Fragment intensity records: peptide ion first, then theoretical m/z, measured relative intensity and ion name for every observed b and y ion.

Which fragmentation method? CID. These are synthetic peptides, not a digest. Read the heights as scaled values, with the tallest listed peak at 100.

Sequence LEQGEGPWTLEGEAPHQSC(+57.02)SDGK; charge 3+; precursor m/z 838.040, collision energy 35
243.134 / 3 <b2> | 283.616 / 1 <y5++> | 371.193 / 4 <b3> |
406.193 / 1 <y4> | 428.214 / 2 <b4> | 459.690 / 4 <y8++> |
508.217 / 8 <y9++> | 543.735 / 8 <y10++> | 557.257 / 8 <b5> |
566.224 / 2 <y5> | 608.257 / 2 <y11++> | 614.278 / 5 <b6> |
636.767 / 26 <y12++> | 653.256 / 6 <y6> | 701.289 / 12 <y13++> |
711.331 / 3 <b7> | 757.831 / 87 <y14++> | 781.315 / 5 <y7> |
808.354 / 23 <y15++> | 866.402 / 3 <b16++> | 897.410 / 2 <b8> |
901.394 / 4 <y16++> | 918.373 / 3 <y8> | 949.921 / 38 <y17++> |
973.948 / 2 <b18++> | 978.431 / 100 <y18++> | 998.458 / 4 <b9> |
1015.426 / 10 <y9> | 1042.953 / 22 <y19++> | 1053.963 / 4 <b19++> |
1071.463 / 93 <y20++> | 1086.463 / 4 <y10> | 1097.479 / 1 <b20++> |
1111.542 / 2 <b10> | 1135.493 / 46 <y21++> | 1154.992 / 7 <b21++> |
1183.503 / 3 <b22++> | 1200.014 / 2 <y22++> | 1240.584 / 3 <b11> |
1272.527 / 4 <y12> | 1401.570 / 2 <y13> | 1426.649 / 3 <b13> |
1497.686 / 1 <b14>

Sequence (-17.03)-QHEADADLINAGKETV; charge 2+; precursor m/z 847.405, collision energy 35
249.098 / 7 <b2> | 348.177 / 3 <y3> | 378.141 / 21 <b3> |
416.232 / 6 <y8++> | 449.178 / 21 <b4> | 476.271 / 5 <y4> |
530.288 / 2 <y10++> | 533.293 / 30 <y5> | 545.744 / 3 <b10++> |
564.205 / 56 <b5> | 581.262 / 3 <b11++> | 604.330 / 26 <y6> |
609.773 / 1 <b12++> | 623.320 / 1 <y12++> | 635.242 / 31 <b6> |
658.838 / 1 <y13++> | 673.820 / 4 <b13++> | 718.373 / 100 <y7> |
723.360 / 3 <y14++> | 738.342 / 70 <b14++> | 750.269 / 100 <b7> |
788.866 / 42 <b15++> | 791.889 / 5 <y15++> | 831.457 / 37 <y8> |
863.353 / 78 <b8> | 944.541 / 41 <y9> | 976.437 / 87 <b9> |
1059.568 / 26 <y10> | 1090.480 / 38 <b10> | 1130.605 / 30 <y11> |
1161.517 / 53 <b11> | 1218.539 / 14 <b12> | 1245.632 / 17 <y12> |
1316.669 / 14 <y13> | 1346.634 / 12 <b13> | 1445.712 / 7 <y14> |
1475.676 / 4 <b14>

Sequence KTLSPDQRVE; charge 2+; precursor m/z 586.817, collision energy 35
230.150 / 8 <b2> | 264.163 / 3 <b5++> | 343.234 / 5 <b3> |
372.188 / 5 <y6++> | 385.706 / 2 <b7++> | 403.230 / 5 <y3> |
415.704 / 8 <y7++> | 430.266 / 14 <b4> | 463.756 / 4 <b8++> |
472.246 / 6 <y8++> | 513.291 / 10 <b9++> | 522.770 / 8 <y9++> |
527.319 / 5 <b5> | 531.289 / 46 <y4> | 642.346 / 29 <b6> |
646.315 / 6 <y5> | 743.368 / 100 <y6> | 770.404 / 3 <b7> |
830.400 / 73 <y7> | 926.505 / 2 <b8> | 943.484 / 77 <y8> |
1044.532 / 80 <y9>

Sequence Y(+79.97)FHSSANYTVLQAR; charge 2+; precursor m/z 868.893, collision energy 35
246.156 / 2 <y2> | 374.215 / 9 <y3> | 391.105 / 2 <b2> |
425.743 / 2 <y7++> | 444.158 / 3 <b7++> | 487.299 / 22 <y4> |
528.164 / 26 <b3> | 576.213 / 1 <b9++> | 586.367 / 11 <y5> |
605.315 / 2 <y11++> | 615.196 / 12 <b4> | 625.748 / 2 <b10++> |
673.844 / 79 <y12++> | 682.290 / 1 <b11++> | 687.415 / 24 <y6> |
702.228 / 7 <b5> | 746.319 / 4 <b12++> | 747.378 / 4 <y13++> |
773.265 / 7 <b6> | 781.837 / 3 <b13++> | 850.478 / 100 <y7> |
887.308 / 13 <b7> | 964.521 / 23 <y8> | 1035.558 / 36 <y9> |
1050.372 / 13 <b8> | 1122.590 / 52 <y10> | 1151.419 / 2 <b9> |
1209.622 / 70 <y11> | 1250.488 / 8 <b10> | 1346.681 / 3 <y12> |
1363.572 / 9 <b11> | 1491.630 / 6 <b12> | 1562.667 / 4 <b13>

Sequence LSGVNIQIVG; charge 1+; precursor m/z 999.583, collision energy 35
416.250 / 3 <y4> | 471.256 / 8 <b5> | 584.340 / 19 <b6> |
643.377 / 2 <y6> | 712.399 / 29 <b7> | 799.467 / 3 <y8> |
825.483 / 84 <b8> | 886.499 / 1 <y9> | 924.551 / 100 <b9>

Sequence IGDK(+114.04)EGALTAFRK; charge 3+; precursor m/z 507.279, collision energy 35
171.113 / 2 <b2> | 261.163 / 3 <y4++> | 286.140 / 3 <b3> |
303.214 / 3 <y2> | 311.687 / 14 <y5++> | 329.164 / 3 <b5++> |
368.229 / 10 <y6++> | 393.193 / 6 <b7++> | 403.748 / 3 <y7++> |
432.259 / 10 <y8++> | 450.282 / 29 <y3> | 496.780 / 5 <y9++> |
500.259 / 4 <b9++> | 521.319 / 27 <y4> | 528.278 / 2 <b4> |
609.312 / 2 <b11++> | 617.849 / 16 <y10++> | 622.367 / 49 <y5> |
657.320 / 6 <b5> | 675.362 / 28 <y11++> | 687.362 / 7 <b12++> |
703.873 / 100 <y12++> | 714.342 / 2 <b6> | 735.451 / 6 <y6> |
785.379 / 22 <b7> | 863.510 / 1 <y8> | 898.463 / 6 <b8>

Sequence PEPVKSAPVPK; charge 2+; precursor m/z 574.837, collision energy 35
227.103 / 10 <b2> | 244.166 / 11 <y2> | 363.729 / 3 <y7++> |
423.224 / 2 <b4> | 440.287 / 3 <y4> | 453.258 / 1 <b9++> |
461.790 / 100 <y9++> | 511.324 / 4 <y5> | 526.311 / 2 <y10++> |
551.319 / 2 <b5> | 598.356 / 10 <y6> | 709.388 / 3 <b7> |
726.451 / 12 <y7> | 806.441 / 3 <b8> | 825.519 / 2 <y8> |
905.509 / 18 <b9> | 922.572 / 43 <y9>

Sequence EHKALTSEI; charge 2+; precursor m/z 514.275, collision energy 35
267.109 / 17 <b2> | 348.177 / 17 <y3> | 449.224 / 100 <y4> |
449.753 / 25 <y8++> | 562.308 / 17 <y5> | 579.325 / 8 <b5> |
761.440 / 42 <y7>

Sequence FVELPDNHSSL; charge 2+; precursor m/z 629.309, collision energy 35
219.134 / 21 <y2> | 247.144 / 21 <b2> | 376.187 / 32 <b3> |
385.177 / 9 <y7++> | 443.225 / 2 <y4> | 489.271 / 37 <b4> |
506.241 / 9 <y9++> | 555.775 / 2 <y10++> | 557.268 / 4 <y5> |
563.762 / 12 <b10++> | 586.324 / 1 <b5> | 672.295 / 2 <y6> |
701.350 / 1 <b6> | 769.348 / 100 <y7> | 882.432 / 28 <y8> |
952.452 / 1 <b8> | 1011.474 / 35 <y9> | 1039.484 / 2 <b9>

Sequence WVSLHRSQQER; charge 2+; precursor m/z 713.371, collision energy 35
286.155 / 16 <b2> | 304.162 / 4 <y2> | 373.187 / 13 <b3> |
432.220 / 9 <y3> | 470.739 / 13 <y7++> | 497.764 / 7 <b8++> |
527.281 / 13 <y8++> | 560.279 / 13 <y4> | 561.794 / 13 <b9++> |
570.797 / 33 <y9++> | 620.331 / 7 <y10++> | 623.330 / 16 <b5> |
626.315 / 27 <b10++> | 647.311 / 73 <y5> | 779.431 / 31 <b6> |
803.412 / 9 <y6> | 866.463 / 7 <b7> | 940.471 / 2 <y7> |
994.522 / 16 <b8> | 1122.580 / 16 <b9> | 1140.587 / 7 <y9> |
1251.623 / 100 <b10>

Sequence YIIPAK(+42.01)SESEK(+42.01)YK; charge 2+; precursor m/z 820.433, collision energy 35
277.155 / 10 <b2> | 390.239 / 6 <b3> | 480.282 / 1 <y3> |
609.324 / 1 <y4> | 625.817 / 100 <y10++> | 682.359 / 28 <y11++> |
696.356 / 2 <y5> | 728.434 / 5 <b6> | 912.431 / 9 <y7> |
1082.536 / 3 <y8> | 1153.573 / 1 <y9> | 1250.626 / 65 <y10> |
1330.689 / 2 <b11> | 1363.710 / 4 <y11> | 1493.752 / 1 <b12>

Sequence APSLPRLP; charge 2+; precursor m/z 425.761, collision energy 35
169.097 / 7 <b2> | 241.658 / 21 <y4++> | 256.129 / 5 <b3> |
298.200 / 4 <y5++> | 368.229 / 1 <b7++> | 369.213 / 34 <b4> |
385.256 / 3 <y3> | 390.242 / 43 <y7++> | 466.266 / 3 <b5> |
482.309 / 100 <y4> | 595.393 / 6 <y5> | 682.425 / 24 <y6>